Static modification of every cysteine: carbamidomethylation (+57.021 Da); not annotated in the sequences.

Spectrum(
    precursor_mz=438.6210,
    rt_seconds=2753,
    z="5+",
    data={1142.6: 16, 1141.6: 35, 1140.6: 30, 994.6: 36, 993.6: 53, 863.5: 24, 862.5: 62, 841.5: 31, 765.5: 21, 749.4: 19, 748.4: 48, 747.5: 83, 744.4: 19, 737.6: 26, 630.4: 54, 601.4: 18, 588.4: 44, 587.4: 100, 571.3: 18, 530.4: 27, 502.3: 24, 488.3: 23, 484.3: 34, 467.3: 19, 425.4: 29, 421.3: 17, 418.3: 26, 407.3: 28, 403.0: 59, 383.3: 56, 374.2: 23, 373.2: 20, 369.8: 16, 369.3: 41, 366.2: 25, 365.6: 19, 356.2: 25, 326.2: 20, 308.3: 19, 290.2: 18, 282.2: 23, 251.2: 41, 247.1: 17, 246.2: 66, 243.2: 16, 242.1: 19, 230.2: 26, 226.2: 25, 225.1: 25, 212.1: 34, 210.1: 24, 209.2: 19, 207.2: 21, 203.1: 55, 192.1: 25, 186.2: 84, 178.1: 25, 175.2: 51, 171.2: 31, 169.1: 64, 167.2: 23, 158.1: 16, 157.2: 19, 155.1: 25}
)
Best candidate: VGKPGSNKPAIFMDCGFHAR
Probability correct: 0.99
Modifications: only the fixed ones
Error: +0.7 ppm
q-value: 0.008
Order not shown by the fragments: V1-G2, K3-I11
Peak identities: 157.2 (b2) | 175.2 (y1) | 246.2 (y2) | 374.2 (y6 2+) | 383.3 (y3) | 421.3 (b5-H2O) | 530.4 (y4) | 587.4 (y5) | 588.4 (y5 iso1) | 747.5 (y6) | 748.4 (y6 iso1) | 862.5 (y7) | 863.5 (y7 iso1) | 993.6 (y8) | 994.6 (y8 iso1) | 1140.6 (y9)

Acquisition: For digestion, trypsin was used. Fragmented by HCD. Expect fragment mass errors of up to 0.5 m/z.